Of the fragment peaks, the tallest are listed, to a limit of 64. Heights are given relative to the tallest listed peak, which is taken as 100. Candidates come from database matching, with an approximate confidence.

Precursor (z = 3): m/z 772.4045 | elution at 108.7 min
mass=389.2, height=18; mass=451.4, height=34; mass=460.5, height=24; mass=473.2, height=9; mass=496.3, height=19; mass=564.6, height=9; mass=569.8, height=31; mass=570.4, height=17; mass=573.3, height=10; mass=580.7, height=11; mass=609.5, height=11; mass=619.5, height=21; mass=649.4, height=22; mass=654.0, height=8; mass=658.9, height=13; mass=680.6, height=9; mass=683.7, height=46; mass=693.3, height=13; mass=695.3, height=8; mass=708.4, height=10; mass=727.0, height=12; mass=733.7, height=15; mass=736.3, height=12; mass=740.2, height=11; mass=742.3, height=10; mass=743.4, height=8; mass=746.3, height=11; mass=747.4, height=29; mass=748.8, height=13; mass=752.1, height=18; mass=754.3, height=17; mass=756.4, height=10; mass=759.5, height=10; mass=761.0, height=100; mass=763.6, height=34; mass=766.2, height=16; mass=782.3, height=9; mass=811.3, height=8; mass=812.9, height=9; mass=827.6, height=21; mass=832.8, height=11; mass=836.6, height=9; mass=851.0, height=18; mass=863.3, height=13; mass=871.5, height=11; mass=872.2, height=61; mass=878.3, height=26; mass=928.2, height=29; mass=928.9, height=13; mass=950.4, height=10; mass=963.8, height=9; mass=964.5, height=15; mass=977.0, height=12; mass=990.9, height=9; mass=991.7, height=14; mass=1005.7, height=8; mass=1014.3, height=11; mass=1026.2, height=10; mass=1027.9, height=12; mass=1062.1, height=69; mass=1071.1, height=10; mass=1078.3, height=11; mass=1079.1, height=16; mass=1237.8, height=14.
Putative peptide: [+304.2071]-EWEELFVNNNYLATIR
Est. probability: 0.90
Formula: C100[13C]7H160N24[15N]2O31 | Calculated mass: 2314.1918 Da | Precursor error: -0.1 ppm | Explained intensity: 25% | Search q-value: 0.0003 | Source protein: TBC1 domain family member 5 (TBC1D5, Q92609) | Residues: 58-73 | Taxon: Homo sapiens | Observed mass: 2314.192 Da
Fragment annotation: 389.2 y3, 460.5 y4, 569.8 b6++, 573.3 y5, 733.7 b9++, 872.2 b11++, 964.5 y8, 991.7 b5, 1062.1 b15-H2O++, 1071.1 b15++, 1237.8 b7

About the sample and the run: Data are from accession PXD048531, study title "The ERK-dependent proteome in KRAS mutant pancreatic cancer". Species sampled: Homo sapiens. Sample conditions: material: cultured cells; health: pancreatic ductal adenocarcinoma (KRAS mutant); extract: total peptides (global proteome); multiplexed conditions: SCH772984 1 uM vs vehicle (DMSO), 1 h and 24 h; fraction: 8. Proteins were proteolysed with trypsin. Measured on Orbitrap Fusion Lumos (CID). Fragment masses are of low resolution, good to about 0.5 m/z.